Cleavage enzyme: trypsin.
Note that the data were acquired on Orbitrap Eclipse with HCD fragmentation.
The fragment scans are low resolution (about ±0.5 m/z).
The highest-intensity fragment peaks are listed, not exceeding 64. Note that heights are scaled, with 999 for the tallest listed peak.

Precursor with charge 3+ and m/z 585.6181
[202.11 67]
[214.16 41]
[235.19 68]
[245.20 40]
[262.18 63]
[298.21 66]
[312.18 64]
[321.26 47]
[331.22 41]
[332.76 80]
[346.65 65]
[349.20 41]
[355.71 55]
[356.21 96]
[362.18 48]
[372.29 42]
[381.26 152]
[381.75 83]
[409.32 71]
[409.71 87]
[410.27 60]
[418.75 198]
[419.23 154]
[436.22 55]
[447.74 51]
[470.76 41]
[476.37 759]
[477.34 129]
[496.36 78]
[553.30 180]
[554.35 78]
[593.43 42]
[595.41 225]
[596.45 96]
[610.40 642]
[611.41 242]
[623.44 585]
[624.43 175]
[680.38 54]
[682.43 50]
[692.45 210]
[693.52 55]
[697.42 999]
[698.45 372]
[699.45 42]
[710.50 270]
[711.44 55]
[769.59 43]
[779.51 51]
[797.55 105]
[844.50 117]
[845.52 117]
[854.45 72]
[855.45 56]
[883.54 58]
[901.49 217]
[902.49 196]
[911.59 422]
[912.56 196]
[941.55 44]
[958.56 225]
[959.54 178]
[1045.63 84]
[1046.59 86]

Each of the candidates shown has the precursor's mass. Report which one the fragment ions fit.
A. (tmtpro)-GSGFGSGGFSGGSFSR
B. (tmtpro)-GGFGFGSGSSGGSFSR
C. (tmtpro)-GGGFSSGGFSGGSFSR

Option C, (tmtpro)-GGGFSSGGFSGGSFSR.

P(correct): 0.99
Identified fragments:
- y_2 +SR, 262.18
- y_3 +F, 409.32
- y_4 +S, 496.36
- y_5 +G, 553.30
- y_6 +G, 610.40
- y_7 +S, 697.42
- y_8 +F, 844.50
- y_9 +G, 901.49
- y_10 +G, 958.56
- y_11 +S, 1045.63
- b_2 +(tmtpro)-GG, 419.23
- b_3 +G, 476.37
- b_4 +F, 623.44
- b_5 +S, 710.50
- b_6 +S, 797.55
- b_7 +G, 854.45
- b_8 +G, 911.59
- y_2-NH3, 245.20
- y_7-NH3, 680.38
- y_10-NH3, 941.55
- b_5-H2O, 692.45
- b_6-H2O, 779.51
- a_4, 595.41
- a_5, 682.43
- b_3+i, 477.34
- y_5+i, 554.35
- y_6+i, 611.41
- b_4+i, 624.43
- b_5-H2O+i, 693.52
- y_7+i, 698.45
- b_5+i, 711.44
- b_8+i, 912.56